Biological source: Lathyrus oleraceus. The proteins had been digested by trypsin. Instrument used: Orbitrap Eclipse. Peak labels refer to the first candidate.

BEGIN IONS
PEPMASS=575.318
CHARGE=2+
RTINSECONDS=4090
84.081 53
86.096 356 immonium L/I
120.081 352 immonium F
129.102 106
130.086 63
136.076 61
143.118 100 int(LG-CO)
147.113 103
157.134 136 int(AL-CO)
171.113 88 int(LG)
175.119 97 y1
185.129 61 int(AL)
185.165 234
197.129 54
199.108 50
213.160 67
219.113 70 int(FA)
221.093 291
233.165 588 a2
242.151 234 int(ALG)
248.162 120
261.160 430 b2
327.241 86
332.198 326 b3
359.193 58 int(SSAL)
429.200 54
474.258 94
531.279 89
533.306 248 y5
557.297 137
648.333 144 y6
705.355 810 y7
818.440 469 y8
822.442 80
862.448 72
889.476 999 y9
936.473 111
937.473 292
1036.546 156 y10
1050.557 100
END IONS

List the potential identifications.
IFALGDSSALR [99%]

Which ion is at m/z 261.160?
Ion: b2. m/z: 261.160. Corresponds to the first 2 residues (IF), charge 1+.

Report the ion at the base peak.
The peak at m/z 889.476 is assigned to y9, which represents the last 9 residues (ALGDSSALR), charge 1+.

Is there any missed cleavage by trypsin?
Zero.

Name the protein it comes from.
demethylphylloquinone reductase (KIW84_071222, A0A9D4VI66, Pisum sativum), residues 422 to 432.